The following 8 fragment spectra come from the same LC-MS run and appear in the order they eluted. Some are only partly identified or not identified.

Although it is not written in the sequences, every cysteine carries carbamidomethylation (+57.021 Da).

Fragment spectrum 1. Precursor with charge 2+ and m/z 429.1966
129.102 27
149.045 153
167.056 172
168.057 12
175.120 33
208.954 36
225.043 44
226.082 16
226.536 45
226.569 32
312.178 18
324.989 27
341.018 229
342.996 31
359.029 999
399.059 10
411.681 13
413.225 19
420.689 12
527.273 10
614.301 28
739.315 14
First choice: ENSNTHR, 0.90
Monoisotopic mass: 856.3787 Da
Mass error: -0.1 ppm
Explained intensity: 7%
Bonds covered: 5 of 6
Annotation: 175.120 [y1]; 312.178 [y2]; 413.225 [y3]; 527.273 [y4]; 614.301 [y5]; 226.082 [b2-18]; 420.689 [p-17^2]

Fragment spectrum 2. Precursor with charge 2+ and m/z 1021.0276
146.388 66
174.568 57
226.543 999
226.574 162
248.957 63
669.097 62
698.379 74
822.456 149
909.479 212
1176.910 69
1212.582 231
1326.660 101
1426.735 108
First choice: ALSTLQ(+0.98)TLSTDSPPEQVPR, 0.60
Annotation: 822.456 [y7]; 909.479 [y8]; 1212.582 [y11]; 1426.735 [y13]; 698.379 [b7-18]

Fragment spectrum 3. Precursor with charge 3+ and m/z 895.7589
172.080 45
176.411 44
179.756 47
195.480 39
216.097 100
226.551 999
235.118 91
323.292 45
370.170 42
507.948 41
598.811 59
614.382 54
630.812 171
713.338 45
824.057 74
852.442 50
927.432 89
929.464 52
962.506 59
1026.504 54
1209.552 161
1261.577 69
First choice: TNPGPLENMLNQDPHVQSSVM(+15.99)FGR selected as M+1, 0.60
Annotation: 927.432 [y8]; 1026.504 [y9]; 630.812 [y11^2]; 216.097 [b2]; 370.170 [b4]; 962.506 [y9-64]; 598.811 [y11-64^2]

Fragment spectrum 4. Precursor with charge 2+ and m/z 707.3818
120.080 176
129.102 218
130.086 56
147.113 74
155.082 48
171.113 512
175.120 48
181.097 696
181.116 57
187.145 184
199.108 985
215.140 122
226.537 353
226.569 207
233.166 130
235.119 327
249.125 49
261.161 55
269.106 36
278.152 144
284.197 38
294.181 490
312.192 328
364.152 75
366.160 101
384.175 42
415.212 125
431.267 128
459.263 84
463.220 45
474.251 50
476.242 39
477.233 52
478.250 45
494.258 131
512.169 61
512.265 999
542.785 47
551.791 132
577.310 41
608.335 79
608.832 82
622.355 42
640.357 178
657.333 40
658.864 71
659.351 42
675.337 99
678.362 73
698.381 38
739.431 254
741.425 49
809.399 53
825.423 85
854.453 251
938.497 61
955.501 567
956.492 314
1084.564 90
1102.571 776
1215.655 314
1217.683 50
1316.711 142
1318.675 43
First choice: PTIFTDVKPHMK, 0.99
Monoisotopic mass: 1412.7486 Da
Mass error: +0.3 ppm
Explained intensity: 84%
Bonds covered: 11 of 11
Annotation: 147.113 [y1]; 278.152 [y2]; 415.212 [y3]; 512.265 [y4]; 640.357 [y5]; 739.431 [y6]; 854.453 [y7]; 955.501 [y8]; 478.250 [y8^2]; 1102.571 [y9]; 551.791 [y9^2]; 1215.655 [y10]; 608.335 [y10^2]; 1316.711 [y11]; 658.864 [y11^2]; 199.108 [b2]; 312.192 [b3]; 459.263 [b4]; 675.337 [b6]; 129.102 [y1-18]; 130.086 [y1-17]; 494.258 [y4-18]; 1084.564 [y9-18]; 542.785 [y9-18^2]; 181.097 [b2-18]; 294.181 [b3-18]; 657.333 [b6-18]; 171.113 [a2]; 284.197 [a3]; 431.267 [a4]; 698.381 [p-18^2]; 187.145 [internal-TI-28]; 215.140 [internal-TI]; 233.166 [internal-IF-28]; 235.119 [internal-PH]; 249.125 [internal-FT]; 261.161 [internal-IF]; 269.106 [internal-HM]; 364.152 [internal-FTD]; 366.160 [internal-PHM]; 463.220 [internal-FTDV]; 477.233 [internal-IFTD]; 120.080 [immonium F]; 608.832 [y10^2+i]

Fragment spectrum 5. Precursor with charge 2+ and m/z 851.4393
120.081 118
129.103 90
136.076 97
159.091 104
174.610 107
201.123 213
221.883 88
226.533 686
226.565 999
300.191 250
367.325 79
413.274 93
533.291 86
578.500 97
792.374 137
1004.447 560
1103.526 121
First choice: TVVIWVPDSGN(+0.98)GTVEK, 0.85
Monoisotopic mass: 1700.8621 Da
Mass error: +1.1 ppm
Explained intensity: 42%
Bonds covered: 7 of 15
Protein match: tyrosinase (FOMPIDRAFT_33295, S8EQQ2)
Position in protein: 158-173
Annotation: 533.291 [y5]; 792.374 [y8]; 1004.447 [y10]; 1103.526 [y11]; 201.123 [b2]; 300.191 [b3]; 413.274 [b4]; 129.103 [y1-18]; 159.091 [immonium W]

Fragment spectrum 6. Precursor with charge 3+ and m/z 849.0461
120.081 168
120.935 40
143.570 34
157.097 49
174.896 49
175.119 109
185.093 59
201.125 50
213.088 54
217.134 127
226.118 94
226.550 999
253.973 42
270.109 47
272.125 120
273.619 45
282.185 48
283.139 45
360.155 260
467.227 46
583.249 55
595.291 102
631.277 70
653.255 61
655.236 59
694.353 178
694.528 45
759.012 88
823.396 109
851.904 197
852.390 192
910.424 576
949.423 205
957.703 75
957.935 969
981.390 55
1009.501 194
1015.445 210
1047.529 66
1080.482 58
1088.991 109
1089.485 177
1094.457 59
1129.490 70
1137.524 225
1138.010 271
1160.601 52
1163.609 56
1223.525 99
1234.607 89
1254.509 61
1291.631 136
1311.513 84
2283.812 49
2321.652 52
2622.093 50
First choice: VGDPFDPDNFQGPQVSEVQYER with a sodium ion in place of a proton (+21.982 Da) (unlocalised), 0.90
Annotation: 175.119 [y1]; 467.227 [y3]; 595.291 [y4]; 694.353 [y5]; 823.396 [y6]; 910.424 [y7]; 1009.501 [y8]; 1234.607 [y10]; 1291.631 [y11]; 957.935 [y16^2]; 1015.445 [y17^2]; 1088.991 [y18^2]; 1137.524 [y19^2]; 1223.525 [y21^2]; 157.097 [b2]; 272.125 [b3]; 631.277 [b6]; 1254.509 [b11]; 1311.513 [b12]; 949.423 [y16-17^2]; 1080.482 [y18-17^2]; 185.093 [internal-DP-28]; 213.088 [internal-DP]; 226.118 [internal-PQ]; 270.109 [internal-GDP]; 283.139 [internal-QGP]; 360.155 [internal-DPF]; 120.081 [immonium F]; 1089.485 [y18^2+i]

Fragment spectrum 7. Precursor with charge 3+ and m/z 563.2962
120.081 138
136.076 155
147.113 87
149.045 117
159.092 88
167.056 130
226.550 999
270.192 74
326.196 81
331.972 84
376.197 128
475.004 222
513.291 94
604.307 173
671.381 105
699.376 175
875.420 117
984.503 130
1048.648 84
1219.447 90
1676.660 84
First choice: RIWGWLGDVDISGGR selected as M+1, 0.99
Monoisotopic mass: 1685.8638 Da
Explained intensity: 32%
Bonds covered: 7 of 14
Annotation: 376.197 [y4]; 604.307 [y6]; 875.420 [y9]; 270.192 [b2]; 513.291 [b4]; 699.376 [b5]; 984.503 [b8]; 671.381 [a5]; 159.092 [immonium W]

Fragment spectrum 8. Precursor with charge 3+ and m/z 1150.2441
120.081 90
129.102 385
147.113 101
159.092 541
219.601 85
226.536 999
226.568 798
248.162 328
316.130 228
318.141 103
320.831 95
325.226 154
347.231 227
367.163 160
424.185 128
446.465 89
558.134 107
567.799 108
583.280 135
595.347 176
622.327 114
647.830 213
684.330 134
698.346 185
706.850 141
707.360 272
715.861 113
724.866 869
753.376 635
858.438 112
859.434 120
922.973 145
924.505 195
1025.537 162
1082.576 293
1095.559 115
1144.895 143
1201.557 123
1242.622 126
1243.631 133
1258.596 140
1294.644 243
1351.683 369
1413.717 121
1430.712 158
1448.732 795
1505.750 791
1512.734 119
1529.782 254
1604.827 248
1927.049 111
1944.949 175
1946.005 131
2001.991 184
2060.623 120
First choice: FTSPVKPGDALETSVWEVGPGPN(+0.98)GTTEVTFVTK, 0.95
Monoisotopic mass: 3447.7086 Da
Mass error: +0.5 ppm
Explained intensity: 70%
Bonds covered: 16 of 32
Protein match: Uncharacterized protein (FOMPIDRAFT_1026592, S8DQ12)
Position in protein: 258-290
Annotation: 147.113 [y1]; 248.162 [y2]; 347.231 [y3]; 595.347 [y5]; 924.505 [y8]; 1025.537 [y9]; 1082.576 [y10]; 1294.644 [y12]; 647.830 [y12^2]; 1351.683 [y13]; 1448.732 [y14]; 724.866 [y14^2]; 1505.750 [y15]; 753.376 [y15^2]; 1604.827 [y16]; 1242.622 [b12]; 1430.712 [b14]; 715.861 [b14^2]; 1529.782 [b15]; 858.438 [b16^2]; 922.973 [b17^2]; 129.102 [y1-18]; 2001.991 [y19-17]; 318.141 [b3-18]; 1413.717 [b14-17]; 706.850 [b14-18^2]; 707.360 [b14-17^2]; 1512.734 [b15-17]; 316.130 [internal-WE]; 325.226 [internal-PVK]; 367.163 [internal-PGPN(+0.98)]; 424.185 [internal-PGPN(+0.98)G]; 120.081 [immonium F]; 159.092 [immonium W]; 1243.631 [b12+i]

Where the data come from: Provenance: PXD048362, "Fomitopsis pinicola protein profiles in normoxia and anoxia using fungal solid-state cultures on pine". The sample comes from Fomitopsis pinicola. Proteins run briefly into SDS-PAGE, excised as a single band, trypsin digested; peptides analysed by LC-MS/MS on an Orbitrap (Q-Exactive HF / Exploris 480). Proteolysis: trypsin. Instrument for these spectra: Orbitrap Exploris 480.